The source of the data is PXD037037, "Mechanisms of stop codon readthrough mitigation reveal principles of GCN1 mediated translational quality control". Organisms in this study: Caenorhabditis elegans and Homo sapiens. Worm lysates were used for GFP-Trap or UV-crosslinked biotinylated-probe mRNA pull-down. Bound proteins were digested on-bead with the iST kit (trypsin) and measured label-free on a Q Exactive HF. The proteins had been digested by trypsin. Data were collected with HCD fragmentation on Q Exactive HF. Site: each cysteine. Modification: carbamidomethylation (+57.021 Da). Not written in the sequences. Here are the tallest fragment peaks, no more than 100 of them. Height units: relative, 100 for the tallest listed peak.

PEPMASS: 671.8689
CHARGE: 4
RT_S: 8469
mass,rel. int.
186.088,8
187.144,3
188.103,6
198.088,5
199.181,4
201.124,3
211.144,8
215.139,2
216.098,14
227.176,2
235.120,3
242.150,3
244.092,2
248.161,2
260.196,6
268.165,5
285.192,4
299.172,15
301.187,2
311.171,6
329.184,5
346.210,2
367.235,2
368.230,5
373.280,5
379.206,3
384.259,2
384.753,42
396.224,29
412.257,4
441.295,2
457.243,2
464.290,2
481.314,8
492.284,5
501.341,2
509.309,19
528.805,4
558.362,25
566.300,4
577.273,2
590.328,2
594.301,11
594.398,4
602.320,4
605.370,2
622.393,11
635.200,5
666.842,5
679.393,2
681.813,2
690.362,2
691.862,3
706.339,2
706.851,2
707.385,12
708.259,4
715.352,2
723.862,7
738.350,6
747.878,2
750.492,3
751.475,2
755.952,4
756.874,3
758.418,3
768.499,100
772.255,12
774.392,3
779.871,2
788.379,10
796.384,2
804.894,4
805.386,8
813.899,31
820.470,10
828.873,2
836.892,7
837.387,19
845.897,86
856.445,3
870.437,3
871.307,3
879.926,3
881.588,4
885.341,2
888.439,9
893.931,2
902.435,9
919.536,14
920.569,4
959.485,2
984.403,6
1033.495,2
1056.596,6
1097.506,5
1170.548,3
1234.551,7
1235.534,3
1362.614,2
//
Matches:
1. NTIQHILVHM[+15.9949]ENEDILPLGQILK (99%)
Modified residues: oxidation on M10
Chemical formula: C119H198N32O36S
Theoretical neutral mass: 2683.4367 Da
Share of listed intensity explained: 73%
Backbone bonds with an ion: 19 of 22
Organism: Caenorhabditis elegans
Observed mass: 2683.446 Da
Interpreted peaks:
m/z 260.196: y2 +LK
m/z 373.280: y3 +I
m/z 187.144: y3(2+)
m/z 501.341: y4 +Q
m/z 558.362: y5 +G
m/z 768.499: y7 +PL
m/z 384.753: y7(2+)
m/z 881.588: y8 +L
m/z 441.295: y8(2+)
m/z 216.098: b2 +NT
m/z 329.184: b3 +I
m/z 457.243: b4 +Q
m/z 594.301: b5 +H
m/z 707.385: b6 +I
m/z 820.470: b7 +L
m/z 919.536: b8 +V
m/z 1056.596: b9 +H
m/z 528.805: b9(2+)
m/z 602.320: b10(2+) +M[+15.9949]
m/z 666.842: b11(2+) +E
m/z 723.862: b12(2+) +N
m/z 788.379: b13(2+) +E
m/z 845.897: b14(2+) +D
m/z 902.435: b15(2+) +I
m/z 751.475: y7-NH3
m/z 198.088: b2-H2O
m/z 311.171: b3-H2O
m/z 577.273: b5-NH3
m/z 690.362: b6-NH3
m/z 715.352: b12-NH3(2+)
m/z 779.871: b13-NH3(2+)
m/z 836.892: b14-H2O(2+)
m/z 837.387: b14-NH3(2+)
m/z 893.931: b15-NH3(2+)
m/z 188.103: a2
m/z 301.187: a3
m/z 679.393: a6
m/z 186.088: GQ internal
m/z 199.181: IL-CO internal
m/z 211.144: LP internal
m/z 215.139: TI internal
m/z 227.176: IL internal
m/z 242.150: IQ internal
m/z 244.092: EN internal
m/z 268.165: PLG internal
m/z 299.172: LGQ internal
m/z 379.206: IQH internal
m/z 396.224: PLGQ internal
m/z 412.257: LGQI internal
m/z 509.309: PLGQI internal
m/z 622.393: PLGQIL internal